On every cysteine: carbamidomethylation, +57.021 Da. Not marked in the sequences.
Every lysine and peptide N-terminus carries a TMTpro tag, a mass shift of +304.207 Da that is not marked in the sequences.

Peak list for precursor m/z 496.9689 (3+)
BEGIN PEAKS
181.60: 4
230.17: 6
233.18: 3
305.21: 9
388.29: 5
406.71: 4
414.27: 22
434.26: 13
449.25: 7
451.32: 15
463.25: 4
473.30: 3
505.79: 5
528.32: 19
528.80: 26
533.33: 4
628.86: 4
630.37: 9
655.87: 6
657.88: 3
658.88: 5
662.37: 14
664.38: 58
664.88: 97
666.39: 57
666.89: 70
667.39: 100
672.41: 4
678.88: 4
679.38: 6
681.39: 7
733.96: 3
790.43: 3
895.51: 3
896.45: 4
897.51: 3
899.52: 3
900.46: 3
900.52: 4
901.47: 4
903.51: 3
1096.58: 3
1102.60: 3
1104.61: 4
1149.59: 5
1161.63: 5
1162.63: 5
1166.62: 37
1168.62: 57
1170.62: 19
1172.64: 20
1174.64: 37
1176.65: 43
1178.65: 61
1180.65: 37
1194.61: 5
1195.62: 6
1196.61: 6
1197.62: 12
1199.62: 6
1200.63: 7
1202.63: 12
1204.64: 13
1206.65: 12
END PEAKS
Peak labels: no assignments
Candidate: no confident match
Observed mass: 1487.885 Da

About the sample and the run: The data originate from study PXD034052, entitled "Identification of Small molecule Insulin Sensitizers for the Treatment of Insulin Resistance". Organism: Mus musculus. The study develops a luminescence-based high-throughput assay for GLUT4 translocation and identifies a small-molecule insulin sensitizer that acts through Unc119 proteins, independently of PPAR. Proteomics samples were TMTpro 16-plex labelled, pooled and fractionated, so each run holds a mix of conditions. Sample conditions: multiplex: pooled TMTpro-16plex channels of mixed experimental conditions. The peptides result from digestion with trypsin. The instrument in this experiment was Orbitrap Eclipse; ions were fragmented by HCD.